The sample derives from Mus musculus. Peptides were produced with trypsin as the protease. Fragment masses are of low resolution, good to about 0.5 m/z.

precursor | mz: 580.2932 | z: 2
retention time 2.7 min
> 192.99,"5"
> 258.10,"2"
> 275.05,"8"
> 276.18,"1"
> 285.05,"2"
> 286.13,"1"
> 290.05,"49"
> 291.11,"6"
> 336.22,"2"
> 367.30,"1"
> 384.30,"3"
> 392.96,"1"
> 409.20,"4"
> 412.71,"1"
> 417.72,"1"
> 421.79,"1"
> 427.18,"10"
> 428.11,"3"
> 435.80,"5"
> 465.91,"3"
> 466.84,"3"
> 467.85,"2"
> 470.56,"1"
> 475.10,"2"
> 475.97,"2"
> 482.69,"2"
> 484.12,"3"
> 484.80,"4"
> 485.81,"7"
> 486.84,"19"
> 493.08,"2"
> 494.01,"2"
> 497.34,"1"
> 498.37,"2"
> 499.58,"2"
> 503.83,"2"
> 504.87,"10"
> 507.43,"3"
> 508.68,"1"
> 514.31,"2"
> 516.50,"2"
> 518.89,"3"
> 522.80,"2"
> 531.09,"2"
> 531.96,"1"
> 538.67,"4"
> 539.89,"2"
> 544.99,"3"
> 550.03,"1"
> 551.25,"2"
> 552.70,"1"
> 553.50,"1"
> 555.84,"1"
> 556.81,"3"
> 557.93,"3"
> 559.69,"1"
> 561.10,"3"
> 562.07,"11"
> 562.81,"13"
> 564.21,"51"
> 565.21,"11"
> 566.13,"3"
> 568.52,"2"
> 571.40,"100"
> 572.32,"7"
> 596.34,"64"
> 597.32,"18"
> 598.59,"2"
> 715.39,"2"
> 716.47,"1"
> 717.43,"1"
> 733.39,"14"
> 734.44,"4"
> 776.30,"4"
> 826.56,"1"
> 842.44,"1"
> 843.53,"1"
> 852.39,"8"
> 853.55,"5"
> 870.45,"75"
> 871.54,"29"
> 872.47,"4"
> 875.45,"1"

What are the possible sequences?
KRVPDHHPC[+71.0371] 90%

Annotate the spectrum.
192.99,y(1)
290.05,y(2)
384.30,b(3)
409.20,y(3)-H2O
427.18,y(3)
428.11,y(3)+i
564.21,y(4)
565.21,y(4)+i
571.40,p-H2O^2
596.34,b(5)
597.32,b(5)+i
733.39,b(6)
734.44,b(6)+i
776.30,y(6)
852.39,b(7)-H2O
870.45,b(7)
871.54,b(7)+i

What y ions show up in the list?
y1, y2, y3, y4 and y6.

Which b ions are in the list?
b3, b5, b6 and b7.